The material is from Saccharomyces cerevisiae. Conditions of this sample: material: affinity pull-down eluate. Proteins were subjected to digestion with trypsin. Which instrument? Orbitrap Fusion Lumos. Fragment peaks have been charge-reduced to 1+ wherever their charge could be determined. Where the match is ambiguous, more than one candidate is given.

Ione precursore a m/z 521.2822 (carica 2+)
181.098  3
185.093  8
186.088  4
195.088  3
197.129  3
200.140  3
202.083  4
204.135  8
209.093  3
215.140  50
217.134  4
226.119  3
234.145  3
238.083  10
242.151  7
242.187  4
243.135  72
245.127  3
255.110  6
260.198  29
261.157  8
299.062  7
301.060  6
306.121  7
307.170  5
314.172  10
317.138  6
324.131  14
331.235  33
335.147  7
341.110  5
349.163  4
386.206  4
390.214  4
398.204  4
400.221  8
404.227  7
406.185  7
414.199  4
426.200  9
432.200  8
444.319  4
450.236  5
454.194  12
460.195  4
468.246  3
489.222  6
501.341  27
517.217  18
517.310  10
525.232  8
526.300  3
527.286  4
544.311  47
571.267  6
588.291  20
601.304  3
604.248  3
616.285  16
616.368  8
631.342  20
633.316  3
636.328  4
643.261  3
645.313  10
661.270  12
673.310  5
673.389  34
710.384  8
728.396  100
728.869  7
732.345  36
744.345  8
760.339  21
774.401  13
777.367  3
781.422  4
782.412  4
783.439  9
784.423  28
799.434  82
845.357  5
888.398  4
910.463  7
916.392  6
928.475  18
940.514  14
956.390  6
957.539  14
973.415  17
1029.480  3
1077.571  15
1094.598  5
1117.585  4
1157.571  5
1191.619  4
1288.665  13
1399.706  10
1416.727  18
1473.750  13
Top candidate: IEAPSPSVNK
Reliability: confident, 99%
Formula: C45H76N12O16; Explained intensity: 38%; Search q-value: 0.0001
Peaks accounted for: 261.157 -> y2+, 544.311 -> y5+, 631.342 -> y6+, 728.396 -> y7+, 799.434 -> y8+, 400.221 -> y8++, 928.475 -> y9+, 243.135 -> b2+, 314.172 -> b3+, 526.300 -> y5-H2O+, 527.286 -> y5-NH3+, 307.170 -> y6-H2O++, 710.384 -> y7-H2O+, 782.412 -> y8-NH3+, 910.463 -> y9-H2O+, 215.140 -> a2+, 398.204 -> internal PSVN, 468.246 -> internal PSPSV